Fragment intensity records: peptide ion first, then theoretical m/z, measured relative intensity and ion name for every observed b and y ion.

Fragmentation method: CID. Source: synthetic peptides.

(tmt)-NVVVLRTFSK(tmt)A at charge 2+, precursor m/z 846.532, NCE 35
(344.213 420) [b1]
(443.282 620) [b2]
(447.313 100) [y2]
(455.805 20) [b6²⁺]
(526.327 40) [y7²⁺]
(534.345 180) [y3]
(542.350 560) [b3]
(575.861 80) [y8²⁺]
(579.863 40) [b8²⁺]
(623.379 60) [b9²⁺]
(625.395 60) [y9²⁺]
(641.418 400) [b4]
(674.929 140) [y10²⁺]
(681.413 260) [y4]
(754.502 320) [b5]
(782.461 700) [y5]
(802.008 1000) [b10²⁺]
(910.604 200) [b6]
(938.562 200) [y6]
(1011.651 80) [b7]
(1051.646 280) [y7]
(1150.715 360) [y8]
(1158.720 80) [b8]
(1245.752 120) [b9]
(1249.783 420) [y9]
(1348.851 160) [y10]

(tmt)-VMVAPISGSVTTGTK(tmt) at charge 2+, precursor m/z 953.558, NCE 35
(329.239 180) [b1]
(376.276 80) [y1]
(460.279 410) [b2]
(461.774 90) [y7²⁺]
(477.323 30) [y2]
(534.345 120) [y3]
(559.348 570) [b3]
(630.385 760) [b4]
(635.393 100) [y4]
(638.869 30) [y11²⁺]
(674.388 20) [y12²⁺]
(727.437 30) [b5]
(736.440 170) [y5]
(789.442 10) [y14²⁺]
(835.509 50) [y6]
(840.521 110) [b6]
(922.541 140) [y7]
(927.553 90) [b7]
(979.562 120) [y8]
(984.575 20) [b8]
(1066.594 180) [y9]
(1071.607 40) [b9]
(1170.675 40) [b10]
(1179.678 30) [y10]
(1271.723 40) [b11]
(1276.731 1000) [y11]
(1347.768 420) [y12]
(1372.771 20) [b12]
(1429.792 20) [b13]
(1446.837 140) [y13]
(1530.840 40) [b14]
(1577.877 170) [y14]

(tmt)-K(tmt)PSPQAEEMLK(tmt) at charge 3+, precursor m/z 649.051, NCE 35
(294.218 169) [b1²⁺]
(342.744 11) [b2²⁺]
(375.225 56) [y4²⁺]
(376.276 562) [y1]
(386.260 157) [b3²⁺]
(434.786 22) [b4²⁺]
(475.265 34) [y6²⁺]
(489.360 584) [y2]
(498.816 809) [b5²⁺]
(534.334 573) [b6²⁺]
(539.294 45) [y7²⁺]
(587.428 775) [b1]
(598.856 854) [b7²⁺]
(620.400 989) [y3]
(631.337 180) [y9²⁺]
(663.377 1000) [b8²⁺]
(679.863 202) [y10²⁺]
(684.481 22) [b2]
(728.897 809) [b9²⁺]
(749.443 494) [y4]
(771.513 214) [b3]
(785.439 427) [b10²⁺]
(878.485 337) [y5]
(949.523 270) [y6]
(996.624 56) [b5]
(1067.661 56) [b6]
(1077.581 22) [y7]
(1174.634 79) [y8]
(1196.704 11) [b7]
(1325.747 22) [b8]
(1358.719 112) [y10]

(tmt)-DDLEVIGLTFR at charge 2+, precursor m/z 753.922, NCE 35
(322.187 20) [y2]
(345.197 260) [b1]
(423.235 40) [y3]
(460.224 970) [b2]
(536.319 40) [y4]
(573.308 200) [b3]
(593.341 270) [y5]
(702.351 650) [b4]
(706.425 250) [y6]
(801.419 660) [b5]
(805.493 430) [y7]
(914.503 390) [b6]
(934.536 250) [y8]
(971.525 400) [b7]
(1047.620 1000) [y9]
(1084.609 210) [b8]
(1162.647 290) [y10]
(1185.656 80) [b9]
(1332.725 50) [b10]